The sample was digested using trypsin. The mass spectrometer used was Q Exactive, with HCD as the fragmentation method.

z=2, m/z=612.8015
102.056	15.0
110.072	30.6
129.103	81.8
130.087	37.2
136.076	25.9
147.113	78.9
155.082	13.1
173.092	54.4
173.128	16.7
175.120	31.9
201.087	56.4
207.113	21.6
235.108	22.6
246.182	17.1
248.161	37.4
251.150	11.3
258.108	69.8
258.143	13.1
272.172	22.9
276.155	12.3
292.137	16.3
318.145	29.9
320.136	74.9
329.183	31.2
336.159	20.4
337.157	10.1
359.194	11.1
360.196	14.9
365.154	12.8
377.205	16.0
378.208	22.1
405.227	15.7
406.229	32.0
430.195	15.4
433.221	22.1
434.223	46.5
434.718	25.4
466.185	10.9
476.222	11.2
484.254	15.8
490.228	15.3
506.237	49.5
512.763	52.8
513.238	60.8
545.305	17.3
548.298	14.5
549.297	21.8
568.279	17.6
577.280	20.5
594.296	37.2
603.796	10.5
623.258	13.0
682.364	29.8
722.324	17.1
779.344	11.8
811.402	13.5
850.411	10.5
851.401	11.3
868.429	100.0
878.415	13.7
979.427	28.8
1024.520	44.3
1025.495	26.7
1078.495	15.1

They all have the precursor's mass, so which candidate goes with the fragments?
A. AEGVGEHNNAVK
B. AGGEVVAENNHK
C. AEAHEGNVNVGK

A fits best. The number of matched b and y ions is 15 for A, 4 for B and 6 for C.

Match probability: 99%
Annotation: 868.429 y8, 129.103 y1-H2O, 147.113 y1, 258.108 b3, 201.087 b2, 173.092 a2, 512.763 y10^2, 1024.520 y10, 130.087 y1-NH3, 110.072 immonium H, 682.364 y6, 979.427 b10, 434.718 y8^2, 577.280 y11^2, 568.279 y11-H2O^2, 545.305 y5, 246.182 y2, 484.254 y9^2, 1078.495 b11, 102.056 immonium E, 811.402 y7, 851.401 y8-NH3, 603.796 parent-H2O^2, 850.411 y8-H2O